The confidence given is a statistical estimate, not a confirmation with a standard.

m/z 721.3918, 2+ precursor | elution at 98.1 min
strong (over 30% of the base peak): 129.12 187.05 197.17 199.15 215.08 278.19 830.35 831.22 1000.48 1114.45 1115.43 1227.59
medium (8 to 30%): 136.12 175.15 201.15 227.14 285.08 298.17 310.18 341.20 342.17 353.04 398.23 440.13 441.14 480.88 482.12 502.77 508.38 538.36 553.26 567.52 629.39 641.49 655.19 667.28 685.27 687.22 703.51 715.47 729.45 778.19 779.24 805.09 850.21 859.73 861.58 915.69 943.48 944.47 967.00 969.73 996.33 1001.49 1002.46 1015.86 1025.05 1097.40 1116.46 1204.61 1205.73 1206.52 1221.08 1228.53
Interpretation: LTLNGIYEFIMK
Estimated confidence: near certain
Mods: none
Matched intensity: 46%
Backbone bonds with an ion: 8 of 11
Protein: Forkhead box protein G1 (Foxg1, Q60987)
Species: Mus musculus
Observed mass: 1440.769 Da
Order not fixed by the main ion series: L1-T2, F9-I10, M11-K12
Fragment matches:
m/z 187.05: a2
m/z 215.08: b2
m/z 129.12: y1-H2O
m/z 1114.45: y9
m/z 830.35: y6
m/z 1115.43: y9 M+1
m/z 197.17: b2-H2O
m/z 1000.48: y8
m/z 278.19: y2
m/z 1227.59: y10
m/z 1228.53: y10 M+1
m/z 136.12: Imm-Y
m/z 1001.49: y8 M+1
m/z 310.18: b3-H2O
m/z 538.36: y4
m/z 667.28: y5
m/z 943.48: y7
m/z 482.12: b5-NH3

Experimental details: Peptides were produced with trypsin as the protease. Fragmentation: HCD; instrument: Orbitrap Fusion. Expect fragment mass errors of up to 0.5 m/z.